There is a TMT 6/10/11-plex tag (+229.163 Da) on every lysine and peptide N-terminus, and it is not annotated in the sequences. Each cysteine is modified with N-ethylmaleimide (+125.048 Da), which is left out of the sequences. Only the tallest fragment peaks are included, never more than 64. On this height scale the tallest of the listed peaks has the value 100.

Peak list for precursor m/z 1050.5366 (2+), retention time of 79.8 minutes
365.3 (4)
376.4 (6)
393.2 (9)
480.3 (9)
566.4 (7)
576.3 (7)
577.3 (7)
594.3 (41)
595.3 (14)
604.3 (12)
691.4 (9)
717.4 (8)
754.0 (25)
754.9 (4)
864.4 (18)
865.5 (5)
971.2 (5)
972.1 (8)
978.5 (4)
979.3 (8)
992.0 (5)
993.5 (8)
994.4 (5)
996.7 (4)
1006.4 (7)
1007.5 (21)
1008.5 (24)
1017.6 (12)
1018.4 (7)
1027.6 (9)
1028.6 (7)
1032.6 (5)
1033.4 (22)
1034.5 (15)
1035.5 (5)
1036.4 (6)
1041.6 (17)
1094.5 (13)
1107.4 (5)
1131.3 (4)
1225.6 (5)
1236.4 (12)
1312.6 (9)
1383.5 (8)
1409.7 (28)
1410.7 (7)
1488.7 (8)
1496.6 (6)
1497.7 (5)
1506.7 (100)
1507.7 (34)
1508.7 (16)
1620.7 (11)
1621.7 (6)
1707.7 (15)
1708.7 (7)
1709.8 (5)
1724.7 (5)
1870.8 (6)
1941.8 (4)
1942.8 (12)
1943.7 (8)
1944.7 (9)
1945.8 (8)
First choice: YSNPPSMTEFLCK
Confidence: secure, 99%
Chemical formula: C89[13C]8H148N18[15N]2O27S2 | Error: +5.4 ppm | Bond coverage: 12 of 12 | Measured neutral mass: 2099.059 Da | Order taken from the database: none
Assigned peaks:
365.3: a1
376.4: y1
393.2: b1
480.3: b2
566.4: a3
576.3: b3-H2O
577.3: b3-NH3
594.3: b3
595.3: b3 isotope
604.3: y2
691.4: b4
717.4: y3
754.0: y10++
864.4: y4
865.5: y4 isotope
978.5: a7
993.5: y5
994.4: y5 isotope
1006.4: b7
1041.6: precursor-H2O++
1094.5: y6
1107.4: b8
1225.6: y7
1236.4: b9
1312.6: y8
1383.5: b10
1409.7: y9
1410.7: y9 isotope
1488.7: y10-H2O
1496.6: b11
1497.7: b11 isotope
1506.7: y10
1507.7: y10 isotope
1620.7: y11
1621.7: y11 isotope
1707.7: y12 or b12-NH3
1724.7: b12

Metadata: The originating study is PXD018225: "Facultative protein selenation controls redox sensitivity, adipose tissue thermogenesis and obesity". Sample source (organism): Mus musculus. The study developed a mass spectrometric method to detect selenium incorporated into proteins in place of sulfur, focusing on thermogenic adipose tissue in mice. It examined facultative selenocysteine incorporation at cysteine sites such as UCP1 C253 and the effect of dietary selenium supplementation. For digestion, trypsin was used. Setup: LTQ Orbitrap Velos, CID. MS2 resolution: low (0.5 m/z tolerance).